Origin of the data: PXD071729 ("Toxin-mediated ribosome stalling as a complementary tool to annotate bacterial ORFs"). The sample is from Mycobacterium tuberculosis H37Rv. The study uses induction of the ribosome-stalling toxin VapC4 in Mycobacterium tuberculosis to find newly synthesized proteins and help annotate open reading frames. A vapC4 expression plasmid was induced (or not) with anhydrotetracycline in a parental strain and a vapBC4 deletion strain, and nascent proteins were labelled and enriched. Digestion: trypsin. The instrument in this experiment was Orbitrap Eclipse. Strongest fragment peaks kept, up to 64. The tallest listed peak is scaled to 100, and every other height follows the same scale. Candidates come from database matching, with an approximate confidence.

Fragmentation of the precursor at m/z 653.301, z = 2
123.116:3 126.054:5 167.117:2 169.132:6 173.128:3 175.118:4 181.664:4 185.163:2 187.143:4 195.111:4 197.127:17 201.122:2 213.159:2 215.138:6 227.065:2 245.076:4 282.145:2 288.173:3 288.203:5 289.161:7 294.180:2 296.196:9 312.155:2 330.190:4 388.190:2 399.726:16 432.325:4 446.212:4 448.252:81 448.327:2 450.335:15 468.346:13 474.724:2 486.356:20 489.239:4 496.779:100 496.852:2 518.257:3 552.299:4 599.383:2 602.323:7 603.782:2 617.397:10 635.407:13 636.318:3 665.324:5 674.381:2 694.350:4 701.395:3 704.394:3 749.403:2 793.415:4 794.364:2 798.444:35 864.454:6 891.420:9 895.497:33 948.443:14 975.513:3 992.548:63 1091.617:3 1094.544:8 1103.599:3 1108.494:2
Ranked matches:
1. EDIGPEFDDLR - 90%
Calculated monoisotopic mass: 1304.5885 Da; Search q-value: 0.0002; Protein match: Sec-independent protein translocase protein TatB (tatB, P9WG99); Protein positions: 53-63; Taxon: Mycobacterium tuberculosis
Interpreted peaks:
948.44 y8+
891.42 y7+
288.20 y2+
665.32 y5+
446.21 y7++
245.08 b2+
175.12 y1+
518.26 y4+
227.07 b2-H2O+
794.36 y6+
474.72 y8++
Probable co-eluting peptide: LTVPPPVIAENR, charge 2, m/z 653.38; its peaks: b2+ 215.14, y2+ 289.16, y4+ 489.24, y5+ 602.32, y6+ 701.40, y7+ 798.44, y8+ 895.50, y9+ 992.55, y10+ 1091.62